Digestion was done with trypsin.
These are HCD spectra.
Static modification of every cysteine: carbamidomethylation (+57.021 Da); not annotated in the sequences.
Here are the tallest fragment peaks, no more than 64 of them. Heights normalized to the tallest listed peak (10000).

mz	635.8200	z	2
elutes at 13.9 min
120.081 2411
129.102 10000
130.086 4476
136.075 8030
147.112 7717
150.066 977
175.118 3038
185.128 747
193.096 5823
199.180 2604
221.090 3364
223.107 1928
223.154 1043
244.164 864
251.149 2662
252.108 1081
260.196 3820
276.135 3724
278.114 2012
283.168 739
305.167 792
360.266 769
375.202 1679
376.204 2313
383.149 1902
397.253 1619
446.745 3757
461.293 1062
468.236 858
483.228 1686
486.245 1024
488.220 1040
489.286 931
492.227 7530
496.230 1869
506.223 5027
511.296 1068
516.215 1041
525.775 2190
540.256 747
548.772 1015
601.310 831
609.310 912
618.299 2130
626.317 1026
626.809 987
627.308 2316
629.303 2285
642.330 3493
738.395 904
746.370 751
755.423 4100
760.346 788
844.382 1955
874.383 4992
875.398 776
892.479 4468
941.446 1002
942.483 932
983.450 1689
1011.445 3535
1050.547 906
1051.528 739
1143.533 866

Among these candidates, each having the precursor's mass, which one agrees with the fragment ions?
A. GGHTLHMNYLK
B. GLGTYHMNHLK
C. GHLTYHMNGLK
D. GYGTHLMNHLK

Choice D (GYGTHLMNHLK). For the b and y ions, the match counts are 5 for A, 10 for B, 4 for C and 18 for D.

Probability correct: 99%
Peaks accounted for: 147.112 [y(1)], 260.196 [y(2)], 397.253 [y(3)], 511.296 [y(4)], 642.330 [y(5)], 755.423 [y(6)], 892.479 [y(7)], 446.745 [y(7)++], 1050.547 [y(9)], 525.775 [y(9)++], 221.090 [b(2)], 278.114 [b(3)], 516.215 [b(5)], 629.303 [b(6)], 760.346 [b(7)], 874.383 [b(8)], 1011.445 [b(9)], 506.223 [b(9)++], 129.102 [y(1)-H2O], 130.086 [y(1)-NH3], 738.395 [y(6)-NH3], 193.096 [a(2)], 488.220 [a(5)], 601.310 [a(6)], 983.450 [a(9)], 626.809 [prec-H2O++], 627.308 [prec-NH3++], 223.154 [int. HL-CO], 251.149 [int. HL], 252.108 [int. NH], 383.149 [int. MNH], 496.230 [int. HLMN], 136.075 [Imm-Y]